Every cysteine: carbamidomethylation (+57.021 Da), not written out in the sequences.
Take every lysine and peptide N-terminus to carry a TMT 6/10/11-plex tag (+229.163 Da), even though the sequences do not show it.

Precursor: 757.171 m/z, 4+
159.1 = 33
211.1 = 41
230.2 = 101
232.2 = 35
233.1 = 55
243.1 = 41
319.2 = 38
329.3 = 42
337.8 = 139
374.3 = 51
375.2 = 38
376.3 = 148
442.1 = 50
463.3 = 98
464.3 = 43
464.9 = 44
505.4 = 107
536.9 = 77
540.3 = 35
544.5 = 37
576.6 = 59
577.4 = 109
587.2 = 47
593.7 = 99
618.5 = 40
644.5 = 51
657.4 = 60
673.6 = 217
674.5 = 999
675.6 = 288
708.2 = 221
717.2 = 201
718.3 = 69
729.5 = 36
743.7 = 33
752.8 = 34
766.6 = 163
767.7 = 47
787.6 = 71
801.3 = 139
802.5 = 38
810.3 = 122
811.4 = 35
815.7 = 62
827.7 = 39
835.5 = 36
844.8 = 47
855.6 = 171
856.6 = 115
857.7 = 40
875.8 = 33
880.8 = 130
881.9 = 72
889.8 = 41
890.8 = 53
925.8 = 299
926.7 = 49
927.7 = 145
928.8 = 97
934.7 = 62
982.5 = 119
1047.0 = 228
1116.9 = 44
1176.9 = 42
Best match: KLDSLGLCSVSCALEFIPNSK
How sure: confident
Modifications: only the fixed ones; Elemental formula: C125[13C]12H228N29[15N]3O39S2; Calculated mass: 3024.6597 Da; Matched intensity: 58%; Protein: Translational activator of cytochrome c oxidase 1 (TACO1, Q9BSH4); Protein positions: 245-265; Taxon: Homo sapiens; Observed mass: 3024.655 Da; Residues whose order the peaks leave open: K1-D3, S4-G6, C12-A13, F16-I17
Fragment annotation: 674.5 is y4, 925.8 is b13(2+), 675.6 is y4 iso1, 1047.0 is b15(2+), 673.6 is b8(2+), 717.2 is b9(2+), 766.6 is b10(2+), 376.3 is y1, 337.8 is y4(2+), 801.3 is b11-18(2+) or b11-17(2+), 810.3 is b11(2+), 982.5 is b14(2+), 577.4 is y3, 593.7 is b7(2+), 463.3 is y2, 536.9 is b6(2+), 934.7 is y6, 815.7 is b3, 657.4 is y4-17, 232.2 is y2(2+)

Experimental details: The sample was taken from Homo sapiens. Peptides were generated by digestion with trypsin. Instrument = Orbitrap Fusion; fragmentation = HCD. Fragments were measured at unit resolution, so match them within 0.5 m/z.